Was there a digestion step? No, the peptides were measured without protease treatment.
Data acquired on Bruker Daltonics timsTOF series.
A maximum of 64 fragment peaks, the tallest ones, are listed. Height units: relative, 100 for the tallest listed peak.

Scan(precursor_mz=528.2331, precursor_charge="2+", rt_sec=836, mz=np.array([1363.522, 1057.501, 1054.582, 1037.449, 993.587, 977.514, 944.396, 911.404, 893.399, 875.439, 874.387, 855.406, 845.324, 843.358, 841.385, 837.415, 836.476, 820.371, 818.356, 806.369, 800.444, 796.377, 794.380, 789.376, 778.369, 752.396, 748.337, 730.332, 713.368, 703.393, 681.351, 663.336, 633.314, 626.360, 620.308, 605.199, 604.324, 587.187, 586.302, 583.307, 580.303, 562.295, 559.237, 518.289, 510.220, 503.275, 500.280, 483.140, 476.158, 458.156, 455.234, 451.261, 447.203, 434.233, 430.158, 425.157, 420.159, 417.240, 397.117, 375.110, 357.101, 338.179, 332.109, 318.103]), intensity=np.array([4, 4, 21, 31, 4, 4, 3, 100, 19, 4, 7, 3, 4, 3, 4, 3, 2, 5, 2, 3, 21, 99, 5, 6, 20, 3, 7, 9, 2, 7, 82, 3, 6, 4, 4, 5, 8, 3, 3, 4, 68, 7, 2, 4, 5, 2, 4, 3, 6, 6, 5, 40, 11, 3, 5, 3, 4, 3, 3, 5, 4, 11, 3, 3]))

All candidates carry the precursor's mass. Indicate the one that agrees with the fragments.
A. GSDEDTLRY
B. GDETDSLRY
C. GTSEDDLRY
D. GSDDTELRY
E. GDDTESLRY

The answer is GSDDTELRY, option D. The matched b and y ions number 6 for A, 4 for B, 4 for C, 10 for D and 4 for E.

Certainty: 0.99
Assigned peaks: y2 at 338.179, y3 at 451.261, y4 at 580.303, y5 at 681.351, y6 at 796.377, y7 at 911.404, b4 at 375.110, b5 at 476.158, b6 at 605.199, b8 at 874.387, y3-NH3 at 434.233, y4-H2O at 562.295, y5-H2O at 663.336, y6-H2O at 778.369, y7-H2O at 893.399, y7-H2O(2+) at 447.203, b4-H2O at 357.101, b6-H2O at 587.187, DDT internal at 332.109, TELR internal at 500.280